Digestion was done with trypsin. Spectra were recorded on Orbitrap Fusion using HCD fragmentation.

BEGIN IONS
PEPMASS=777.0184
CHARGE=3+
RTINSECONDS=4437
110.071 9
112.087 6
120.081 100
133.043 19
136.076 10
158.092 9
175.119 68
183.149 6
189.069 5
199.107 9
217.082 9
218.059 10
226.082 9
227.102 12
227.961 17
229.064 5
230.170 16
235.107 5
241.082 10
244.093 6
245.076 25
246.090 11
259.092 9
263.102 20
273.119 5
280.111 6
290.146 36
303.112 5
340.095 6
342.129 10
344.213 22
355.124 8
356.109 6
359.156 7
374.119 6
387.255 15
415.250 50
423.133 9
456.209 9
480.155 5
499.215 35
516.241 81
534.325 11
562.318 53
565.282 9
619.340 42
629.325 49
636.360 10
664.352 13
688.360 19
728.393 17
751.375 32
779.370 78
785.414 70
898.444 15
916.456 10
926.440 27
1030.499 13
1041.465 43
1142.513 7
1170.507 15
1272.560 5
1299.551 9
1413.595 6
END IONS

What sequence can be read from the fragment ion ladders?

The 3+ precursor ion, m/z 777.0184, has neutral mass 2328.033 Da.

Take water plus a proton (19.018) as the start and read the y series from the C-terminus:
y1 175.119: +156.101 = R
y2 290.146: +115.027 = D
y4 516.241: +226.095 = maybe E + P; order not shown
y5 629.325: +113.084 = L/I
y6 728.393: +99.068 = V
y7 785.414: +57.021 = G
y8 916.456: +131.042 = M
y9 1030.499: +114.043 = N
Delta (MH+ - last y): 1298.54 = a gap (residues unknown)

Stepping through the b ions from the N-terminus, beginning from a proton (1.007):
b1 344.213: +343.206 = N with the terminal +229.16
b2 415.250: +71.037 = A
b3 562.318: +147.068 = F
b4 619.340: +57.022 = G
b5 779.370: +160.030 = C(+57.02)
b6 926.440: +147.070 = F
b7 1041.465: +115.025 = D
b8 1170.507: +129.042 = E
b9 1299.551: +129.044 = E
b10 1413.595: +114.044 = N

Partial sequence: [TMT6plex]-NAFGC[Carbamidomethyl]FDEENMGVL<226.095>DR. L stands for leucine or isoleucine, which have the same mass.

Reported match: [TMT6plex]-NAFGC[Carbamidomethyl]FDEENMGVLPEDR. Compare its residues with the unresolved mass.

226.095: PE, 226.095 by calculation
Peptide mass: 2328.035 Da (calculated).

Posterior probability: 0.99
Peaks accounted for: {"y1": 175.119, "y2": 290.146, "y4": 516.241, "y5": 629.325, "y6": 728.393, "y7": 785.414, "y8": 916.456, "y9": 1030.499, "b1": 344.213, "b2": 415.250, "b3": 562.318, "b4": 619.340, "b5": 779.370, "b6": 926.440, "b7": 1041.465, "b8": 1170.507, "b9": 1299.551, "b10": 1413.595, "y1-NH3": 158.092, "y2-NH3": 273.119, "y4-NH3": 499.215, "y8-H2O": 898.444, "y10-NH3": 1142.513, "a2": 387.255, "a3": 534.325, "a5": 751.375, "int. MG": 189.069, "int. PE-CO": 199.107, "int. DE-CO": 217.082, "int. GC[Carbamidomethyl]": 218.059, "int. EN-H2O": 226.082, "int. PE": 227.102, "int. FD-CO": 235.107, "int. EE-H2O": 241.082, "int. EN": 244.093, "int. DE": 245.076, "int. NM": 246.090, "int. EE": 259.092, "int. FD": 263.102, "int. NMG": 303.112, "int. PED": 342.129, "int. DEE-H2O": 356.109, "int. DEE": 374.119, "int. C[Carbamidomethyl]FD": 423.133, "int. GC[Carbamidomethyl]FD": 480.155, "imm(R-NH3)": 112.087, "imm(F)": 120.081, "imm(C(cam))": 133.043, "intact tag": 230.170}